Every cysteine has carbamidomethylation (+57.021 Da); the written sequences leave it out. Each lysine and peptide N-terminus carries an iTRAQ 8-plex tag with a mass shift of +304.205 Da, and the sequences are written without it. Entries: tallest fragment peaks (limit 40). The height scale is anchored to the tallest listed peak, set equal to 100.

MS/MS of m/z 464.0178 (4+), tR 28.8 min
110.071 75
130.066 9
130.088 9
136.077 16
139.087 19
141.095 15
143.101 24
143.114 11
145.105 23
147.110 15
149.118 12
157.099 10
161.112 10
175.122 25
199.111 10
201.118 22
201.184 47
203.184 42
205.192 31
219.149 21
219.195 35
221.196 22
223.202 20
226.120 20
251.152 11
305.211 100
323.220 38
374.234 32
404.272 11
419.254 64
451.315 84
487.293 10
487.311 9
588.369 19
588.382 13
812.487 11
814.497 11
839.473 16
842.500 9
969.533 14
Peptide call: NPQFVFDIHK [good, 90%]
PTMs: only the fixed ones
Formula: C73[13C]14H133N21[15N]2O21
Monoisotopic mass: 1852.0457 Da
Mass error: -1.9 ppm
Cleavages seen: 3 of 9
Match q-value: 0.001
Fragment ions:
110.071 75 imm(H)
130.066 9 unknown
130.088 9 unknown
136.077 16 unknown
139.087 19 unknown
141.095 15 unknown
143.101 24 unknown
143.114 11 unknown
145.105 23 unknown
147.110 15 unknown
149.118 12 unknown
157.099 10 unknown
161.112 10 unknown
175.122 25 unknown
199.111 10 unknown
201.118 22 unknown
201.184 47 unknown
203.184 42 unknown
205.192 31 unknown
219.149 21 unknown
219.195 35 unknown
221.196 22 unknown
223.202 20 unknown
226.120 20 unknown
251.152 11 unknown
305.211 100 cleaved tag
323.220 38 unknown
374.234 32 unknown
404.272 11 unknown
419.254 64 b1+
451.315 84 y1+
487.293 10 unknown
487.311 9 unknown
588.369 19 unknown
588.382 13 y2+
812.487 11 unknown
814.497 11 unknown
839.473 16 unknown
842.500 9 unknown
969.533 14 unknown

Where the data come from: The sample is from Felis catus. Recorded for this sample: time: 7 days post-infection. The digest was prepared with trypsin. Mass spectrometer: TripleTOF 5600.